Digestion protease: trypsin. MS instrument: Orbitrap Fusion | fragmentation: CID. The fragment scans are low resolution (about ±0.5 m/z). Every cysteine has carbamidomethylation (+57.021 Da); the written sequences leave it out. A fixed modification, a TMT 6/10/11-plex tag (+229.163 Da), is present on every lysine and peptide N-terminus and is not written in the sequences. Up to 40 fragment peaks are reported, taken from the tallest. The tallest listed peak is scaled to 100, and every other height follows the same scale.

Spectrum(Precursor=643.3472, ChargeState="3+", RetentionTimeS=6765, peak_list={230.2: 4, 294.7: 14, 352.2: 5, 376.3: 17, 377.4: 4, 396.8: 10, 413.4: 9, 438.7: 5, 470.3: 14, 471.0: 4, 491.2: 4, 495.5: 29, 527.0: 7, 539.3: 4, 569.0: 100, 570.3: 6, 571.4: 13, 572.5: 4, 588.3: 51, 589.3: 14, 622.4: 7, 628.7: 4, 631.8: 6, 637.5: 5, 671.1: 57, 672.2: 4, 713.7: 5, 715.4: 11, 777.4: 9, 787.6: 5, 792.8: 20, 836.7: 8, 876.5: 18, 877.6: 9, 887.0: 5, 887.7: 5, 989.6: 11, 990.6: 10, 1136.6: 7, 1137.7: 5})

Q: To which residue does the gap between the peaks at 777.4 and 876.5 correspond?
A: A gap of 99.1 fits valine (V), residue mass 99.1.

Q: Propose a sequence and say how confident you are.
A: GETPYVIM[+15.9949]FGPDK, high, 99%

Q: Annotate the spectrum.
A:
294.7  y3++
376.3  y1
377.4  y1 13C
396.8  y5++
438.7  b6++
470.3  y6++
491.2  y2
495.5  b7++
527.0  y7++
569.0  b8++
571.4  y3-NH3
572.5  y3-NH3 13C
588.3  y3
589.3  y3 13C
637.5  precursor-H2O+++
671.1  b10++
777.4  b5
876.5  b6
877.6  b6 13C
989.6  b7
1136.6  b8
1137.7  b8 13C

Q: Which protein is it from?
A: Calnexin (PAPYR_413, A0ABQ8UVM9), residues 570 to 582.

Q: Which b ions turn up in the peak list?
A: b5, b6, b7, b8 and b10.

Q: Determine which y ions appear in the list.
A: y1, y2, y3, y5, y6 and y7.

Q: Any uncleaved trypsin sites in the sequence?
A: Count: 0.